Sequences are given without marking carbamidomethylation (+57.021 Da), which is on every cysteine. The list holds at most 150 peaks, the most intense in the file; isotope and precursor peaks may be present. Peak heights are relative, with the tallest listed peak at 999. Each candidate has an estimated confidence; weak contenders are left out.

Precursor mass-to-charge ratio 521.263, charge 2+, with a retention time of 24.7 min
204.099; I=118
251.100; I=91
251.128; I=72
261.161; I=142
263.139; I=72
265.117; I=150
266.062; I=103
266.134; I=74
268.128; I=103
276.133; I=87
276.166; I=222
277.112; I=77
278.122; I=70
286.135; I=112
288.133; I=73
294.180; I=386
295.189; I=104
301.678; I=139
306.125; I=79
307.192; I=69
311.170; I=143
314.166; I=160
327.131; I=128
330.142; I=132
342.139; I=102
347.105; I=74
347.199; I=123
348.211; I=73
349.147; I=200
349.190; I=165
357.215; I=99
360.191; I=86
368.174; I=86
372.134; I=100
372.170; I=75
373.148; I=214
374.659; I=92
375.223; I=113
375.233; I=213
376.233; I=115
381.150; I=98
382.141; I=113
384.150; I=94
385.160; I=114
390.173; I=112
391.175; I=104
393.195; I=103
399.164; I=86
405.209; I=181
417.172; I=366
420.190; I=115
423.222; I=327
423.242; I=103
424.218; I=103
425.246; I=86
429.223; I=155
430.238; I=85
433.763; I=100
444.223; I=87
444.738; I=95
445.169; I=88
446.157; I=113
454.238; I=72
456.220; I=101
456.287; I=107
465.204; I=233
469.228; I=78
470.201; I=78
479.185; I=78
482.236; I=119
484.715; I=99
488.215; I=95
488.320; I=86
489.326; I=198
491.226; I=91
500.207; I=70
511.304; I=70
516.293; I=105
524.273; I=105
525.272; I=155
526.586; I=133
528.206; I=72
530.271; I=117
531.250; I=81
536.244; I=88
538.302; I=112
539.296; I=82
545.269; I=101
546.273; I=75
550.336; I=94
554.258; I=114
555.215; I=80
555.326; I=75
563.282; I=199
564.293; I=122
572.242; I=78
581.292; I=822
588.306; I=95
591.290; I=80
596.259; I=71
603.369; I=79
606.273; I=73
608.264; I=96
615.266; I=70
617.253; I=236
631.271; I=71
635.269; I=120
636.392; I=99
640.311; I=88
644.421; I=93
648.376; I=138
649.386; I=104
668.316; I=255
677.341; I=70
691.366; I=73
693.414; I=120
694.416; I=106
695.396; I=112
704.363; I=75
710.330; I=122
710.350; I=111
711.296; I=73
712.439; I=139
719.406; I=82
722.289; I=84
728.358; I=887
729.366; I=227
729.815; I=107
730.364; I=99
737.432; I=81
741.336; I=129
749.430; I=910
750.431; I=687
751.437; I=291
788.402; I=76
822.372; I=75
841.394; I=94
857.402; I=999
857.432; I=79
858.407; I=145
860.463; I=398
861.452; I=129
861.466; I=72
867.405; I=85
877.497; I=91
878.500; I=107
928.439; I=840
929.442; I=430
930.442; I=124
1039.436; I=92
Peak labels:
294.180: y2
405.209: y3-H2O
423.222: y3
524.273: y4
563.282: y5-H2O
581.292: y5
710.350: y6-H2O
728.358: y6
729.366: y6 M+1
730.364: y6 M+2
857.402: y7
858.407: y7 M+1
928.439: y8
929.442: y8 M+1
930.442: y8 M+2
Match: LAEFGTEFK
Chance of being right: 99%
Theoretical neutral mass: 1040.5179 Da | Explained intensity: 26% | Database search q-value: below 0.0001 | Measured neutral mass: 1040.511 Da
Probably co-isolated: YQGGFLISR, charge 2, m/z 520.78; its peaks: b3 349.147, y3 375.233, y4 488.320, y7 749.430

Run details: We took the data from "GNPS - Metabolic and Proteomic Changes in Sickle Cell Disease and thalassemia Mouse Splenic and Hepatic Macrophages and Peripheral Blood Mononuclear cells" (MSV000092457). The biological material was derived from Mus musculus. Conditions of this sample: material: spleen macrophages; health: beta-thalassemia; genotype: Hbbth3/+ (heterozygous beta1/beta2 globin deletion). Digestion enzyme: trypsin. Instrument of acquisition: timsTOF Pro 2.